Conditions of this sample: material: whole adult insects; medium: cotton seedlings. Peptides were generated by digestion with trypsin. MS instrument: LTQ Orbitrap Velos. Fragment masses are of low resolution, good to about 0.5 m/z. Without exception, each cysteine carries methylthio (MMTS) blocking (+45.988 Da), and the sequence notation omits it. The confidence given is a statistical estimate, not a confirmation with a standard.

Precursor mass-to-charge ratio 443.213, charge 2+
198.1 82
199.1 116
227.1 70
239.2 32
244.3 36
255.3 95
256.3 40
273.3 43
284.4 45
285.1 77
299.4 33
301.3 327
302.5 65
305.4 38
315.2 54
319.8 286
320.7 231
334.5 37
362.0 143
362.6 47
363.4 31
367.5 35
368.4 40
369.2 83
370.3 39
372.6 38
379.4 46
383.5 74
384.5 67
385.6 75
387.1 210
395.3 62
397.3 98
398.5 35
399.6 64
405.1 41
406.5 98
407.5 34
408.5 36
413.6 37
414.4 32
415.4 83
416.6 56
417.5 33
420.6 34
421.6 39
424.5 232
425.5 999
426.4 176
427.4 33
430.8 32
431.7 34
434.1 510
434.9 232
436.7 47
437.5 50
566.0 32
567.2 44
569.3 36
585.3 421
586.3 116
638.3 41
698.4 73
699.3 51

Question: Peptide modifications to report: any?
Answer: None.

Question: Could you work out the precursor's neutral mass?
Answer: Multiplying (m/z − 1.00728) by 2 gives a neutral mass of 884.411 Da.

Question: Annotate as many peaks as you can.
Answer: 585.3 = y5+ | 362.0 = y6++ +H | 301.3 = b2+ +YH | 638.3 = b5+ +AEH | 319.8 = b5++ | 273.3 = a2+ | 434.1 = precursor-H2O++ | 586.3 = y5+ M+1

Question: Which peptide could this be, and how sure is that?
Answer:
#1 YHAEHTK, probability 98%

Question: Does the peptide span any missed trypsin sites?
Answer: Zero.

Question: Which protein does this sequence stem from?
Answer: Flightin (BEMITA_LOCUS2896, A0A9P0A3G7), residues 146 to 152.

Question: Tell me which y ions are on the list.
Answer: y5 and y6.